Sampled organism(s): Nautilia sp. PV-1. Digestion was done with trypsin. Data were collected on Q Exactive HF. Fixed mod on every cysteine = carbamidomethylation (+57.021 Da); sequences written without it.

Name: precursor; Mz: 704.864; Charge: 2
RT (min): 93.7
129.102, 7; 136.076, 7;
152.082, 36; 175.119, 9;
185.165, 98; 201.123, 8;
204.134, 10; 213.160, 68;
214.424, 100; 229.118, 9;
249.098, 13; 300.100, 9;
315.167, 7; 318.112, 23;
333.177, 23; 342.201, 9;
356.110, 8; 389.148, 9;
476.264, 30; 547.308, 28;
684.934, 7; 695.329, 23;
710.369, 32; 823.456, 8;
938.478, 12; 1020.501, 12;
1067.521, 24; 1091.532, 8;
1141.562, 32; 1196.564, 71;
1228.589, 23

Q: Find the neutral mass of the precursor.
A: Evaluating 2 × (m/z − 1.00728) gives 1407.713 Da.

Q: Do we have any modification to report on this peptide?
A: None to report.

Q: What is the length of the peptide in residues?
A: The peptide has 12 residues.

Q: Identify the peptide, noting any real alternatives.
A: IVEEDIYTIEGK
How sure: high, 99%

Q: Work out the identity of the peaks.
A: 185.17 (a2); 1196.56 (y10); 213.16 (b2); 710.37 (y6); 547.31 (y5); 1067.52 (y9); 333.18 (y3); 938.48 (y8); 204.13 (y2); 342.20 (b3); 229.12 (internal VE); 823.46 (y7); 201.12 (internal VE-CO); 136.08 (imm. Y); 129.10 (y1-H2O); 315.17 (y3-H2O)

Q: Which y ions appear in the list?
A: y2, y3, y5, y6, y7, y8, y9 and y10.

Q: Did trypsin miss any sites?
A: Zero missed sites.

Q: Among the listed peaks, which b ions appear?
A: b2 and b3.